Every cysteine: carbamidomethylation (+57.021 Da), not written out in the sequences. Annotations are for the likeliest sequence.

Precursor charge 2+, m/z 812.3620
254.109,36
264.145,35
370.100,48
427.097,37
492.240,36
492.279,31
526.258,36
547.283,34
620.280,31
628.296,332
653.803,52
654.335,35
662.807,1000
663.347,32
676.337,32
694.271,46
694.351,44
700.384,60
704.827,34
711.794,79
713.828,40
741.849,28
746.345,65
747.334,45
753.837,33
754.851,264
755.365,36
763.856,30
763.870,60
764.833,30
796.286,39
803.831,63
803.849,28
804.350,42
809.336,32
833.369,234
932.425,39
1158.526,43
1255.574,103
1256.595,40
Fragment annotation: 700.384: y6 | 796.286: b7 | 803.849: precursor-NH3++ | 804.350: precursor-NH3++ isotope
Match: ISDQNAS[Phospho]GAPPMTVR (prob. 55%); alternatively IS[Phospho]DQNASGAPPMTVR (prob. 5%)

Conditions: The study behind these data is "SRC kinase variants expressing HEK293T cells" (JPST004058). The material is from Homo sapiens. Sample conditions: strain: HEK293T; material: cell lysate; extract: TiO2 phosphopeptide enrichment. enzyme=trypsin.